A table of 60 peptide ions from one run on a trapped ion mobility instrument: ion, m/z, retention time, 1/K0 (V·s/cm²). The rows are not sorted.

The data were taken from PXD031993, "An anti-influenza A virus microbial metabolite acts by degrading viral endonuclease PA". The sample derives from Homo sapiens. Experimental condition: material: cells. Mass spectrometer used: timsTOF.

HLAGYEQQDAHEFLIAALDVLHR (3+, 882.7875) RT 78.7 min; 1/K0 = 1.114
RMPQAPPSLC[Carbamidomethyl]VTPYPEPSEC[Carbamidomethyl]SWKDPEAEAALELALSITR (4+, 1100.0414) RT 84.4 min; 1/K0 = 1.080
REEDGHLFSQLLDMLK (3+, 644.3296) RT 80.0 min; 1/K0 = 0.889
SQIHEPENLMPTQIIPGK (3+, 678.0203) RT 51.5 min; 1/K0 = 0.842
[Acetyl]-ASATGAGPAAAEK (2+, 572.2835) RT 27.4 min; 1/K0 = 0.932
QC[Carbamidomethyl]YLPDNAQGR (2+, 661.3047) RT 19.7 min; 1/K0 = 0.946
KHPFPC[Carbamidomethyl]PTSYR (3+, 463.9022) RT 14.1 min; 1/K0 = 0.770
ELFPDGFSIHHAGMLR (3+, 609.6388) RT 53.3 min; 1/K0 = 0.867
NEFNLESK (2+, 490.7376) RT 21.9 min; 1/K0 = 0.838
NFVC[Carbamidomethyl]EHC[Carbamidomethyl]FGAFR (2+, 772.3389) RT 39.0 min; 1/K0 = 1.035
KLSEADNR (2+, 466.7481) RT 5.4 min; 1/K0 = 0.807
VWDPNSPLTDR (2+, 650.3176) RT 38.2 min; 1/K0 = 0.957
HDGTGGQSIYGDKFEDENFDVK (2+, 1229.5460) RT 36.8 min; 1/K0 = 1.248
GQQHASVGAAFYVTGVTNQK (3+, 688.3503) RT 37.6 min; 1/K0 = 1.013
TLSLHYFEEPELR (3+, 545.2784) RT 53.9 min; 1/K0 = 0.835
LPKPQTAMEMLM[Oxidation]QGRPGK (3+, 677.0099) RT 59.2 min; 1/K0 = 0.935
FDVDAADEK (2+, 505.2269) RT 19.0 min; 1/K0 = 0.839
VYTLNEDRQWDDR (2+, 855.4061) RT 28.6 min; 1/K0 = 1.123
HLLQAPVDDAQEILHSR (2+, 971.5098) RT 48.9 min; 1/K0 = 1.238
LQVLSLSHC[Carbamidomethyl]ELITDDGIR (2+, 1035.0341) RT 60.2 min; 1/K0 = 1.234
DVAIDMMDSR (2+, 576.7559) RT 40.9 min; 1/K0 = 0.892
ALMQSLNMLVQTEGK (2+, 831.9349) RT 67.5 min; 1/K0 = 1.085
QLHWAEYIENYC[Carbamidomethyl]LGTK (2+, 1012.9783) RT 61.4 min; 1/K0 = 1.185
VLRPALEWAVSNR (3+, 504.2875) RT 46.0 min; 1/K0 = 0.835
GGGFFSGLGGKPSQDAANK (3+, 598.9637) RT 34.6 min; 1/K0 = 0.835
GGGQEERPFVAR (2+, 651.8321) RT 12.0 min; 1/K0 = 0.965
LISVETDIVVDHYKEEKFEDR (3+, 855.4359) RT 45.5 min; 1/K0 = 1.063
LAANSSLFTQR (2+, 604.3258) RT 33.9 min; 1/K0 = 0.932
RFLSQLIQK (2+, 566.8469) RT 33.8 min; 1/K0 = 0.902
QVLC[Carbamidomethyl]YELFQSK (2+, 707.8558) RT 53.8 min; 1/K0 = 0.990
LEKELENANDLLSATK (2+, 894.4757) RT 41.6 min; 1/K0 = 1.144
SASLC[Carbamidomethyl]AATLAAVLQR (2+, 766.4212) RT 68.8 min; 1/K0 = 1.129
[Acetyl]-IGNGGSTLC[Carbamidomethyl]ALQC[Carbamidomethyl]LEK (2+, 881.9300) RT 66.1 min; 1/K0 = 1.103
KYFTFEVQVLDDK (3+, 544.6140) RT 57.8 min; 1/K0 = 0.794
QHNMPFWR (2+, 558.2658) RT 32.3 min; 1/K0 = 0.872
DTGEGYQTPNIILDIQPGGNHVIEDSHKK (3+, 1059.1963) RT 52.3 min; 1/K0 = 1.089
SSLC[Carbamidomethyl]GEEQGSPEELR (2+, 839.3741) RT 22.6 min; 1/K0 = 1.049
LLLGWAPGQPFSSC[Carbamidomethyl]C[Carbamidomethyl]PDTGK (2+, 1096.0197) RT 71.7 min; 1/K0 = 1.225
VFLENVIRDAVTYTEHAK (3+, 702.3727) RT 76.5 min; 1/K0 = 0.950
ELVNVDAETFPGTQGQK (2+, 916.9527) RT 45.3 min; 1/K0 = 1.117
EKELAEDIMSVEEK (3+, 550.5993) RT 41.0 min; 1/K0 = 0.843
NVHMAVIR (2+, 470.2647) RT 16.2 min; 1/K0 = 0.829
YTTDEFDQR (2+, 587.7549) RT 18.2 min; 1/K0 = 0.895
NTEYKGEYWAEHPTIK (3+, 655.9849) RT 26.7 min; 1/K0 = 0.935
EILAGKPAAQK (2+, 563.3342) RT 9.2 min; 1/K0 = 0.915
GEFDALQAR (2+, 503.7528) RT 30.1 min; 1/K0 = 0.857
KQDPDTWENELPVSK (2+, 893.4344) RT 38.7 min; 1/K0 = 1.116
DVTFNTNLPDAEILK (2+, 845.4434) RT 66.5 min; 1/K0 = 1.110
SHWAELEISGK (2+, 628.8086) RT 31.7 min; 1/K0 = 0.923
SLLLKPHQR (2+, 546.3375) RT 9.9 min; 1/K0 = 0.921
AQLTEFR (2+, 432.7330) RT 22.4 min; 1/K0 = 0.807
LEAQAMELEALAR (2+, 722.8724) RT 56.8 min; 1/K0 = 1.003
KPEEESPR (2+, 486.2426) RT 4.4 min; 1/K0 = 0.837
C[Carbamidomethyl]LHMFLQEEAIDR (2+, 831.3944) RT 46.6 min; 1/K0 = 1.082
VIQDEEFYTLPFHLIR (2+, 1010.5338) RT 79.5 min; 1/K0 = 1.225
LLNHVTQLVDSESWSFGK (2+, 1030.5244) RT 62.2 min; 1/K0 = 1.209
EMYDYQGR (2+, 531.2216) RT 15.8 min; 1/K0 = 0.862
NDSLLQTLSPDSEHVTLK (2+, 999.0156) RT 53.9 min; 1/K0 = 1.203
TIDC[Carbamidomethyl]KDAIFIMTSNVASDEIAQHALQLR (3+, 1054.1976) RT 79.9 min; 1/K0 = 1.256
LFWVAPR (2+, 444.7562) RT 53.2 min; 1/K0 = 0.793